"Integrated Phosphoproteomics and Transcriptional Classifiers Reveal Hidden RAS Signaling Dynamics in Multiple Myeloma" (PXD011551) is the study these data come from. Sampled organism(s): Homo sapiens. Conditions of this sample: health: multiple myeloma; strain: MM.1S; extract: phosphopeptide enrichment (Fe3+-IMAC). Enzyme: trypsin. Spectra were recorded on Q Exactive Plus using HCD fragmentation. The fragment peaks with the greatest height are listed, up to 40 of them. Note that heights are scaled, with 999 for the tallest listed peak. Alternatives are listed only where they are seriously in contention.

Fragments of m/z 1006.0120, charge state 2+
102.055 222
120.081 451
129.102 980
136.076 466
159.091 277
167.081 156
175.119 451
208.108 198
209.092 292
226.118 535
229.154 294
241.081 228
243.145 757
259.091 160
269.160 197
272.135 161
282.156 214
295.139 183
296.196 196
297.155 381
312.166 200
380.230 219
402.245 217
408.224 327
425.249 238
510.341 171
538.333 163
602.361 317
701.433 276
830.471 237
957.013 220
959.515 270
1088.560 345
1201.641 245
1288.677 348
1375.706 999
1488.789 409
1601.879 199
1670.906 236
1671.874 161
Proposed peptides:
1) KNS[+79.9663]LISSLEEEVSILNR, probability 99%
Mods: phosphorylation on S3
Elemental formula: C82H144N23O33P
Theoretical neutral mass: 2010.0035 Da
Bonds covered: 13 of 16
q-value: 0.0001
Protein: Nuclear mitotic apparatus protein 1 (NUMA1, Q14980)
Protein positions: 1223-1239
Precursor neutral mass: 2010.009 Da
What each peak is: y12 (1375.706); b2 (243.145); b2-NH3 (226.118); y1 (175.119); y13 (1488.789); y11 (1288.677); y9 (1088.560); y5 (602.361); y6 (701.433); y8 (959.515); y10 (1201.641); b4-H3PO4 (425.249); y7 (830.471); y15-H3PO4 (1670.906); internal EE-H2O (241.081); E immonium (102.055); p-H3PO4 2+ (957.013); y3 (402.245); b3-H3PO4 (312.166); y14 (1601.879); b5-H3PO4 (538.333); y2-NH3 (272.135); internal EE (259.091)